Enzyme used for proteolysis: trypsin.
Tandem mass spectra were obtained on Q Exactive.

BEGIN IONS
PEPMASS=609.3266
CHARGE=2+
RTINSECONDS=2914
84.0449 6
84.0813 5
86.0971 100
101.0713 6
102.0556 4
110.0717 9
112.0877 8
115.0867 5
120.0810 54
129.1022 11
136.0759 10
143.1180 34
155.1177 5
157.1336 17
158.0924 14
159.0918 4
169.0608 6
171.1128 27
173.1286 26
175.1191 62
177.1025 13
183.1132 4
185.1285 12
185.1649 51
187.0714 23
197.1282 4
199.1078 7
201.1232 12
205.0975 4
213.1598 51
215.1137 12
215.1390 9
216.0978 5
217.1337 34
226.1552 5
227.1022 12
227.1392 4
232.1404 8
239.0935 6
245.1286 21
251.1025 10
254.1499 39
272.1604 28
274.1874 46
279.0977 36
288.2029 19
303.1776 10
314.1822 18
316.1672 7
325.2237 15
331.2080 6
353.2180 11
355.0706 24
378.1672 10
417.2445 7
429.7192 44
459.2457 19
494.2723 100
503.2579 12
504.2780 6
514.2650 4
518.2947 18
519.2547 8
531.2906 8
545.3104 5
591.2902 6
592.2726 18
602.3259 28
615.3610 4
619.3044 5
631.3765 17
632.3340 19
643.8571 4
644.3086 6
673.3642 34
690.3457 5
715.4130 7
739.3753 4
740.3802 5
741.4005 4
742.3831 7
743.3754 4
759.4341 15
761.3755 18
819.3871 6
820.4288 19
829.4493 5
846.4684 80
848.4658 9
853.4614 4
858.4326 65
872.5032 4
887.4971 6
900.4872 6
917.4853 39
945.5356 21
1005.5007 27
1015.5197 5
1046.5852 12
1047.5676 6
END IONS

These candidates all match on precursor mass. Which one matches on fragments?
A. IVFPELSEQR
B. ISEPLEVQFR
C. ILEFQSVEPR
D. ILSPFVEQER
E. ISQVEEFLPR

IVFPELSEQR, option A.

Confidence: 0.90
Peaks accounted for:
m/z 86.0971: Imm-L/I
m/z 858.4326: y(7)
m/z 175.1191: y(1)
m/z 120.0810: Imm-F
m/z 185.1649: a(2)
m/z 213.1598: b(2)
m/z 429.7192: y(7)++
m/z 1005.5007: y(8)
m/z 632.3340: y(5)
m/z 761.3755: y(6)
m/z 158.0924: y(1)-NH3
m/z 503.2579: y(8)++
m/z 303.1776: y(2)
m/z 519.2547: y(4)
m/z 112.0877: Imm-R-NH3
m/z 101.0713: Imm-Q
m/z 84.0449: Imm-E-H2O
m/z 102.0556: Imm-E
m/z 743.3754: y(6)-H2O
Further peaks fit a co-eluting peptide: GLTVSQLTELR, charge 2, m/z 608.85; its peaks: b(2) 171.1128, b(3) 272.1604, y(2) 288.2029, y(3) 417.2445, y(4) 518.2947, y(5) 631.3765, y(6) 759.4341, y(7) 846.4684, y(8) 945.5356, y(9) 1046.5852